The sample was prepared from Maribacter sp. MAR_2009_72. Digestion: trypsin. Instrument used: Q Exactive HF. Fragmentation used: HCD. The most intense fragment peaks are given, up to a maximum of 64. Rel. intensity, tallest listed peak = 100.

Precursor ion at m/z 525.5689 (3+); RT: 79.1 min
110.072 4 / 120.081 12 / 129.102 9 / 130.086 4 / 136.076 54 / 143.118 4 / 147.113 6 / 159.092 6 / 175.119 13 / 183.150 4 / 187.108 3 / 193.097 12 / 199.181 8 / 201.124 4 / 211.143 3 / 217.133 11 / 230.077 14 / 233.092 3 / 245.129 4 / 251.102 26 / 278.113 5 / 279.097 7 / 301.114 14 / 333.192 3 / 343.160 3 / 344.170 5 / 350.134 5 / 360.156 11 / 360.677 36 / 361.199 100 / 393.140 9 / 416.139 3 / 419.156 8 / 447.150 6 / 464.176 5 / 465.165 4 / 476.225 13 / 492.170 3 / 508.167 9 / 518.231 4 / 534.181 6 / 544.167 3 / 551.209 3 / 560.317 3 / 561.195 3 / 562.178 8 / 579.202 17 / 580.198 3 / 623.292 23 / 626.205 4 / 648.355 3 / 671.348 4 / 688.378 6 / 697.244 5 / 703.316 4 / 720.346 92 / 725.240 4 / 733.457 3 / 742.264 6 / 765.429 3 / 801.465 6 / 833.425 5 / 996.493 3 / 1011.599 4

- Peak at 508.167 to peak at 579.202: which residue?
  The interval measures 71.035 and matches alanine (A), residue mass 71.037.

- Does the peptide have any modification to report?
  No modifications to list.

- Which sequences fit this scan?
  DYNDAYLPFDWR [99%]

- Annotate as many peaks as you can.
  175.119	y1
361.199	y2
476.225	y3
623.292	y4
720.346	y5
360.677	y5(2+)
833.425	y6
996.493	y7
279.097	b2
393.140	b3
508.167	b4
579.202	b5
742.264	b6
344.170	y2-NH3
703.316	y5-NH3
561.195	b5-H2O
562.178	b5-NH3
725.240	b6-NH3
251.102	a2
551.209	a5
183.150	int(LP-CO)
211.143	int(LP)
217.133	int(PF-CO)
230.077	int(ND)
245.129	int(PF)
278.113	int(YN)
301.114	int(NDA)
350.134	int(DAY)
360.156	int(PFD)
464.176	int(YNDA)
120.081	immonium F
136.076	immonium Y
159.092	immonium W
Likely interfering peptide: GYNDLPLLQNLWK (3+, m/z 525.29): y1 147.113, y2 333.192, y4 560.317, y5 688.378, y6 801.465, y8 1011.599